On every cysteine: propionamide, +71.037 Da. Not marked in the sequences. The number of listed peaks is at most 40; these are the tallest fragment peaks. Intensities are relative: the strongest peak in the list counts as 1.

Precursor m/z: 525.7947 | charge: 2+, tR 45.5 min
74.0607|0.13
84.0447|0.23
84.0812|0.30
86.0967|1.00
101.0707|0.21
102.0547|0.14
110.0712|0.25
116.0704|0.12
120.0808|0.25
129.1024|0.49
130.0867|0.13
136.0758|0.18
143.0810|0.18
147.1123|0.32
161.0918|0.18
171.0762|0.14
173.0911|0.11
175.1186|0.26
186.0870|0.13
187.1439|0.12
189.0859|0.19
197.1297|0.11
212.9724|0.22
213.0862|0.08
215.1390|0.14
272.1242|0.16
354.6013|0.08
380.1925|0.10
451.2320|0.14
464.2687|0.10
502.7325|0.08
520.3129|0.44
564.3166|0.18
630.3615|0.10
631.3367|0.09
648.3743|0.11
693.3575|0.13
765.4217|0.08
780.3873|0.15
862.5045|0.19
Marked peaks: 147.1123 y1 +K, 520.3129 y4 +PYI, 648.3743 y5 +Q, 862.5045 y7 +TL, 189.0859 b2 +ST, 129.1024 y1-H2O, 130.0867 y1-NH3, 631.3367 y5-NH3, 171.0762 b2-H2O, 272.1242 b3-H2O, 161.0918 a2, 187.1439 internal TL-CO, 197.1297 internal TL-H2O, 215.1390 internal TL, 74.0607 immonium T, 84.0447 immonium Q-NH3, 84.0812 immonium K-NH3, 86.0967 immonium L/I, 101.0707 immonium Q, 136.0758 immonium Y
Proposed sequence: STTLQPYIK (99%)
Modifications: none
Bond coverage: 4 of 8
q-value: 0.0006
Protein match: Rho GTPase-activating protein 35 (ARHGAP35, E1B801)
Organism: Bos taurus
Precursor neutral mass: 1049.575 Da
Order taken from the database: S1-T2, T3-L4, P6-I8

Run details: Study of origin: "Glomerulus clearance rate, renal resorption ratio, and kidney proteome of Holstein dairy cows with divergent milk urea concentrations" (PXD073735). Species of origin: Bos taurus. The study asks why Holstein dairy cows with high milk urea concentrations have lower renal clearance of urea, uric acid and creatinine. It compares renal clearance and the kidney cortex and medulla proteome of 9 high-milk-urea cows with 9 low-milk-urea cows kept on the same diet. Sample conditions: strain: German Holstein; material: kidney cortex and medulla; medium: total mixed ration, 15% crude protein. The digesting enzyme was trypsin. Which instrument? Q Exactive HF.